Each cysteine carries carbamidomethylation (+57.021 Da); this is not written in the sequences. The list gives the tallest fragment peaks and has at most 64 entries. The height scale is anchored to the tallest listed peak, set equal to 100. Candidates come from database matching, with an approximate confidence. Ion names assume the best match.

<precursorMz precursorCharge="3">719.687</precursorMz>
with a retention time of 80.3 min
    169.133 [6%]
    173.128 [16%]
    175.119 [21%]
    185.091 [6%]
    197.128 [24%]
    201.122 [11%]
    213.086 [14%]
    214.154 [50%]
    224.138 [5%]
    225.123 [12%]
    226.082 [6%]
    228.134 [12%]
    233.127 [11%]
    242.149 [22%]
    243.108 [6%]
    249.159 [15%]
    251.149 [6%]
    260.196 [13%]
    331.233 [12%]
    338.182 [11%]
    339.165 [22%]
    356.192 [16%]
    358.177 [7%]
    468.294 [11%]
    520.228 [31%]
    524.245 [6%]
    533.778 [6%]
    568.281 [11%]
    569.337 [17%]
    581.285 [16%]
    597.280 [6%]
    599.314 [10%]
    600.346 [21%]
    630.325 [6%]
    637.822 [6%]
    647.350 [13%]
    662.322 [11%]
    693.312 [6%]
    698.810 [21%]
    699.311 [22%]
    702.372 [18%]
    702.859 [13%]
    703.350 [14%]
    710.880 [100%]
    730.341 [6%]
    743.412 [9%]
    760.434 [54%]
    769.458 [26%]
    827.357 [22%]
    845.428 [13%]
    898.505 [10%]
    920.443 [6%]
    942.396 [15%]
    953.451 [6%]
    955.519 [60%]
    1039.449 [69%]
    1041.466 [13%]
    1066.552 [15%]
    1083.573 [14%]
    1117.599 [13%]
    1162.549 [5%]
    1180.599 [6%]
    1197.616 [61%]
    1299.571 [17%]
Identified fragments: y1 +R (175.119), y2 +Y (338.182), y4 +CV (597.280), y7 +DTE (942.396), y8 +P (1039.449), y8++ (520.228), y10 +PY (1299.571), y11++ +P (698.810), b5 (647.350), b6 +L (760.434), b9 +PPY (1117.599), b5-NH3 (630.325), b6-NH3 (743.412), b10-NH3++ (599.314), int(QLN) (356.192), int(PPY) (358.177), y11++ M+1 (699.311)
Call: KYQLNLPPYPDTECVYR picked at isotope +1, 90%
Modified residues: only the fixed ones
Bond coverage: 8 of 16
Protein's organism: Homo sapiens
Precursor neutral mass: 2156.039 Da (M+1 peak)
Stretches of unproven order: K1-N5, P8-Y9, D11-E13, C14-V15

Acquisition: The sample was taken from Homo sapiens. Sample details: material: colon mucosal biopsy (sigmoid colon); clinical group: healthy; treatment: RNAlater; time: 0 min before stabilization; method: label-free nanoLC-MS/MS, Q Exactive Plus, positive HCD. Enzyme used for proteolysis: trypsin. Fragmentation was done with HCD.